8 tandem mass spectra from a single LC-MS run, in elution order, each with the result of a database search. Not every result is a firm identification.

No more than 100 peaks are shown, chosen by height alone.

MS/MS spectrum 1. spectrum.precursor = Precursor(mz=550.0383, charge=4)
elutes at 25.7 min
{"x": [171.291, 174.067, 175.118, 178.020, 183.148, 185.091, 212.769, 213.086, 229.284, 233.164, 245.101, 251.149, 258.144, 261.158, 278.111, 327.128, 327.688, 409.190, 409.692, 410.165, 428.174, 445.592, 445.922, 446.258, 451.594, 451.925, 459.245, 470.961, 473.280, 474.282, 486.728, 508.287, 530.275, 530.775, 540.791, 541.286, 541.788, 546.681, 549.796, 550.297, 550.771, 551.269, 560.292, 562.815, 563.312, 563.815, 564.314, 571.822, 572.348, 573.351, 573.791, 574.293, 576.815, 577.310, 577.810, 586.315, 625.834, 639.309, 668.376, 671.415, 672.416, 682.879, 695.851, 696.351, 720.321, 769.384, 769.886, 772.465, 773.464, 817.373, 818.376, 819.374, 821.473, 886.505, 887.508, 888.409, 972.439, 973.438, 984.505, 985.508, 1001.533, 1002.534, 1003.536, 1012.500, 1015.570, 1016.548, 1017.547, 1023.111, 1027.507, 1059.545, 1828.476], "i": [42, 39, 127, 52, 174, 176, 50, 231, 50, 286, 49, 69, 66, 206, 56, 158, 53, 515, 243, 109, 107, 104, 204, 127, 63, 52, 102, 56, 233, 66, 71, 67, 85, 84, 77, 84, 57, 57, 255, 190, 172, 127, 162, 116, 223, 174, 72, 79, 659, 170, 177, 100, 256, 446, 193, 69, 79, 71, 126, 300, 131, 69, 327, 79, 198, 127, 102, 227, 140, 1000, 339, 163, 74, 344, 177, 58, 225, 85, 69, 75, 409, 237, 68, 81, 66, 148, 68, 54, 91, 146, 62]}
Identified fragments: 175.118: y1 +R, 459.245: y3 +FH, 560.292: y4 +T, 720.321: y5 +C[Carbamidomethyl], 817.373: y6 +P, 409.190: y6++, 1027.507: y8 +PL, 1015.570: b9-H2O, 1016.548: b9-NH3, 508.287: b9-H2O++, 576.815: b10-H2O++, 577.310: b10-NH3++, 625.834: b11-NH3++, 409.692: y6++ 13C, 577.810: b10-NH3++ 13C, 818.376: y6 13C, 819.374: y6 13C2, 1017.547: b9-NH3 13C
Sequence: QNKELVHLAHPLPC[Carbamidomethyl]TFHR
Confidence: 90%
Calculated mass: 2196.1375 Da; Order taken from the database: Q1-H10, P11-L12, F16-H17

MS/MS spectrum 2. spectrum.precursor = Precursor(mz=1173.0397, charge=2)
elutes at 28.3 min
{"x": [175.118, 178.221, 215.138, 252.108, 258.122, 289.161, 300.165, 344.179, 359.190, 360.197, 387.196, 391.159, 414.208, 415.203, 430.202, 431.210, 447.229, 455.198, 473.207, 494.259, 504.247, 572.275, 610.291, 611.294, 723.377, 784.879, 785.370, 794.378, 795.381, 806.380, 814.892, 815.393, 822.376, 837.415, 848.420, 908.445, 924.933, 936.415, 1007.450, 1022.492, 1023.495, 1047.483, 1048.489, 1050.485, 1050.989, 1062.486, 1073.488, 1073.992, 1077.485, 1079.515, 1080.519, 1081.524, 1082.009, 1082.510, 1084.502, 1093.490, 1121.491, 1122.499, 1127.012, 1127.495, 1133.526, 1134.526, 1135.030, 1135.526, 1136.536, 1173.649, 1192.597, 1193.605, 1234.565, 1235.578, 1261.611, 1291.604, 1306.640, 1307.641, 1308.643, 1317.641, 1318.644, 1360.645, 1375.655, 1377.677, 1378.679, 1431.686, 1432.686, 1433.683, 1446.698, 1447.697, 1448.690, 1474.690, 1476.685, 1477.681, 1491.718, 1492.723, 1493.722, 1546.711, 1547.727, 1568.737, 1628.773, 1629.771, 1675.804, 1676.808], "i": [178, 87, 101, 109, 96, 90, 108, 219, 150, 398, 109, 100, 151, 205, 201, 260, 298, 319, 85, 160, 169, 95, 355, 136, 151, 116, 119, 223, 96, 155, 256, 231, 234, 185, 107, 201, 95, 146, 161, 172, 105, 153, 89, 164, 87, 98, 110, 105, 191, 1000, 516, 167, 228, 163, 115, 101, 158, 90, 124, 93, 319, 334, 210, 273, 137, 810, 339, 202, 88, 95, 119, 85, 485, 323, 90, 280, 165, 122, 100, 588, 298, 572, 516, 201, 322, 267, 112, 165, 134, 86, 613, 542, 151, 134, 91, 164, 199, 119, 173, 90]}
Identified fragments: nothing assigned
Sequence: no confident match

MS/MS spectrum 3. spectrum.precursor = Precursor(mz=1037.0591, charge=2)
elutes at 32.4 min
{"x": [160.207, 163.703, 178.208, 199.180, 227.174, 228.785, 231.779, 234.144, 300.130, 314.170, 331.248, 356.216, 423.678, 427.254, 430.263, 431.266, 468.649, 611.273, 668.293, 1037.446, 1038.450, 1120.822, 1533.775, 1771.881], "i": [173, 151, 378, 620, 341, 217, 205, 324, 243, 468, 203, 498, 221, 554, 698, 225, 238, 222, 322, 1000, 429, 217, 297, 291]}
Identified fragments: 234.144: y2 +SK, 430.263: y4 +PV, 1533.775: y14, 227.174: b2 +II, 356.216: b3 +E, 427.254: b4 +A, 199.180: a2, 314.170: int. IEA, 431.266: y4 13C
Sequence: IIEAIADNFGDDLKKPVSK
Confidence: 90%
Calculated mass: 2072.1154 Da; Order taken from the database: A6-K15, P16-V17, S18-K19

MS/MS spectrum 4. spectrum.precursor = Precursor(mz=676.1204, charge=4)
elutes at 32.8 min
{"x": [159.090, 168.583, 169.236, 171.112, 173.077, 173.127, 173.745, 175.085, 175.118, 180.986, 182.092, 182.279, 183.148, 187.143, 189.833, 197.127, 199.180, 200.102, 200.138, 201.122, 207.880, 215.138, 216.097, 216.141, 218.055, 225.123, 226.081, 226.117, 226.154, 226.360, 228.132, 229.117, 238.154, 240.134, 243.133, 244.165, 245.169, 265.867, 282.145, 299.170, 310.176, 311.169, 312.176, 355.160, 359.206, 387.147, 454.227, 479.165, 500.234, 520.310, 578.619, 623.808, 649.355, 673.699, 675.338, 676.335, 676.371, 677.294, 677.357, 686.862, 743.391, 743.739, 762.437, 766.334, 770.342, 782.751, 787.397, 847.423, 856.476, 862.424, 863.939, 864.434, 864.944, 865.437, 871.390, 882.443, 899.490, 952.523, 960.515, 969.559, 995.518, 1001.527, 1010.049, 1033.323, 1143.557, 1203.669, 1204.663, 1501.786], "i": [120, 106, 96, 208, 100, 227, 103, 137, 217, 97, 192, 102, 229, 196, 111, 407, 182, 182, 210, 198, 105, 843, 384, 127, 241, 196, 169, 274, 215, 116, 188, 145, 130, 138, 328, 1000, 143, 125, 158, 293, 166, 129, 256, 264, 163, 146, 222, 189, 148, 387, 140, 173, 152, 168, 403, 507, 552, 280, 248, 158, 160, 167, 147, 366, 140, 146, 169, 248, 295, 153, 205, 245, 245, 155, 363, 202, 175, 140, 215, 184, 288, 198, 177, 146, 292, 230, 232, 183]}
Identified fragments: 244.165: y2 +PK, 743.391: y6, 856.476: y7 +I, 969.559: y8 +I, 1203.669: y10 +PH, 520.310: y13+++ +KKV, 952.523: y16++ +TED, 782.751: y20+++, 243.133: b2 +EL, 1143.557: b10, 226.154: y2-H2O, 225.123: b2-H2O, 215.138: a2, 387.147: int. EEQ, 500.234: int. IEEQ, 216.141: a2 13C, 245.169: y2 13C, 1204.663: y10 13C
Sequence: ELLTNINTEDKKVPHIIEEQIPK
Confidence: 90%
Calculated mass: 2700.4698 Da; Order taken from the database: E1-L2, T4-N7, T8-D10, K11-V13, P14-H15, E18-I21, P22-K23

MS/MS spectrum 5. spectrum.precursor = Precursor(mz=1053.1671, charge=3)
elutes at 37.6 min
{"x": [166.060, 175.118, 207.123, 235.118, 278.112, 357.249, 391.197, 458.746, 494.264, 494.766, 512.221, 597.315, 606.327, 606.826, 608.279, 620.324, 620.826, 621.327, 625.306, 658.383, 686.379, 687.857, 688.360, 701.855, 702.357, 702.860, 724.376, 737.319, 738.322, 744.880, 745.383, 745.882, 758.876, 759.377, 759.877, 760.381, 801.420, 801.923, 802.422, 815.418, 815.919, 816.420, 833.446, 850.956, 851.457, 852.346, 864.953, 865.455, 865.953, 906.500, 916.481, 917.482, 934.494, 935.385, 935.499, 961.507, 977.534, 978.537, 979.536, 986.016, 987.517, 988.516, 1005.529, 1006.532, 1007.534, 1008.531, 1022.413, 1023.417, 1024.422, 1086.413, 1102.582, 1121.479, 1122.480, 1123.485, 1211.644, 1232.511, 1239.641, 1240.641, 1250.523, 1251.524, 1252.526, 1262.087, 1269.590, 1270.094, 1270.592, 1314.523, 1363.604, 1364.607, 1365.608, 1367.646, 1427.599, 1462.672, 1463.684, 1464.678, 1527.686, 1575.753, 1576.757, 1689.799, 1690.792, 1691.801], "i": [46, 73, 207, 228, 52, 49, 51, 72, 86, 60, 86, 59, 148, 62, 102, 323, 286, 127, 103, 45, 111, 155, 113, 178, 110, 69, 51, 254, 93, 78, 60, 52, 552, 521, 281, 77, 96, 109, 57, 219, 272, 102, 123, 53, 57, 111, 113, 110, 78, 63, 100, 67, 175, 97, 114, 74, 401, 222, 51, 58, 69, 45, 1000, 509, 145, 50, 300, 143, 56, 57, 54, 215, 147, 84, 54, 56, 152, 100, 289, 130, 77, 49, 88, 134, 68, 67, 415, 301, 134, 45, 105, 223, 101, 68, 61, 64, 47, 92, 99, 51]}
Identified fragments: nothing assigned
Sequence: no confident match

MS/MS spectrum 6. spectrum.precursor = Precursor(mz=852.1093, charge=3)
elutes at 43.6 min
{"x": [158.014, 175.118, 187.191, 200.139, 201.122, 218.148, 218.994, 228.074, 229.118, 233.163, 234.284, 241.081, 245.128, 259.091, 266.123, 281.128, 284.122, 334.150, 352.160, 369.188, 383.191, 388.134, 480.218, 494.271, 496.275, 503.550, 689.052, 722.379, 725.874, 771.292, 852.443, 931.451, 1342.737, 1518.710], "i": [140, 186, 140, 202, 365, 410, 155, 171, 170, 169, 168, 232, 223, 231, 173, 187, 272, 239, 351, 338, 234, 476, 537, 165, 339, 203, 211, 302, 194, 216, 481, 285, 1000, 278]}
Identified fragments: nothing assigned
Sequence: unassigned

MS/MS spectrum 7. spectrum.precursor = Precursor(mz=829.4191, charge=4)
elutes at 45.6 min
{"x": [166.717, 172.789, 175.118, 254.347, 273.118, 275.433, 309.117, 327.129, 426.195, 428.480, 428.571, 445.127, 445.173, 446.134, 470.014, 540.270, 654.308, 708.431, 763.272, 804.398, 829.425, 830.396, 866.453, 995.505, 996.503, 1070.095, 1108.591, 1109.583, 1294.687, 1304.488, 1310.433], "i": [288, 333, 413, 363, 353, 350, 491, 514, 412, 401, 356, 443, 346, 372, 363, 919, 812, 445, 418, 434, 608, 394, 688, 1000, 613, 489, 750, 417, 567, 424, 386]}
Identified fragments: 175.118: y1 +R, 540.270: y4 +PMH, 654.308: y5 +N, 866.453: y7 +IV, 995.505: y8 +E, 1108.591: y9 +I, 1294.687: y11 +SV, 327.129: b3-NH3, 426.195: b4-NH3, 996.503: y8 13C
Sequence: QSQVGTPDYSDLPLDKYISVIEIVNPMHR
Confidence: 90%
Calculated mass: 3313.6653 Da; Order taken from the database: Q1-I18, S19-V20, I23-V24, P26-H28

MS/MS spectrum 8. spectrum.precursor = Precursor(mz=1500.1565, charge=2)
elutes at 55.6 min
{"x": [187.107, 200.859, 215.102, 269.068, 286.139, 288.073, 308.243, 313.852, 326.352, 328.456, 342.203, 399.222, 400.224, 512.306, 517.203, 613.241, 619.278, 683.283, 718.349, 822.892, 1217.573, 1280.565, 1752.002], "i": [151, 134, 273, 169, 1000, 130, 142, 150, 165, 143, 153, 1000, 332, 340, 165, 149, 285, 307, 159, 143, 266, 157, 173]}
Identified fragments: 683.283: y5, 215.102: b2 +DV, 286.139: b3 +A, 399.222: b4 +L, 512.306: b5 +L, 718.349: y6-CH4SO, 1217.573: y11-CH4SO, 187.107: a2, 342.203: int. LID, 400.224: b4 13C
Sequence: DVALLIDGEESWM[Oxidation]QDAADELVTEM[Oxidation]MR
Confidence: 30%
Next best: DVALLIDGEESWM[Oxidation]QDAADELVTEMM[Oxidation]R (prob. 30%); another sequence or form (prob. 40%)
The fragments leave the site open.

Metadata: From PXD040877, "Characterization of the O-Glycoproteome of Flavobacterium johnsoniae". Species sampled: Flavobacterium johnsoniae UW101. The sample: strain: UW101; material: soluble fraction; extract: SDS-PAGE gel bands, trypsin digest. The peptides come from proteins digested with trypsin. The instrument used was Orbitrap Fusion Lumos.